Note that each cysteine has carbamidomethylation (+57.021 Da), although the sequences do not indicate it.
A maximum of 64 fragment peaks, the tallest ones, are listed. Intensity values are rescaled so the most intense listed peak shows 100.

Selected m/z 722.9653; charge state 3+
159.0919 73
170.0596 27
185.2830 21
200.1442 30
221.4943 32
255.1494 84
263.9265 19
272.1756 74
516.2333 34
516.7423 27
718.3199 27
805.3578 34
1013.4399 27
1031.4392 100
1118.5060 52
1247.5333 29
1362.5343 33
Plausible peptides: {"WLGM(ox)DWDESPESHENYR": 0.90}
Molecular formula: C94H127N25O33S
Backbone bonds with an ion: 5 of 16
Protein: Glutamate--tRNA ligase (gltX, Q04IA3)
Position in protein: 65-81
Taxon: Streptococcus pneumoniae
Neutral mass: 2165.874 Da
Order not fixed by the main ion series: W1-D7, P10-E11, H13-R17
Peak labels: 159.0919 is Imm-W; 272.1756 is a2; 516.2333 is y8(2+); 718.3199 is y5; 805.3578 is y6; 1013.4399 is y8-H2O; 1031.4392 is y8; 1118.5060 is y9; 1247.5333 is y10; 1362.5343 is b11

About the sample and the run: Species listed for the study: Streptococcus pneumoniae TIGR4 and Streptococcus pneumoniae D39. Conditions of this sample: strain: TIGR4; genotype: wild type; material: cell lysate; extract: size-exclusion fractions 4-5, >10 kDa, SDS-PAGE band. Proteolysis: trypsin. For these measurements the instrument was Q Exactive HF.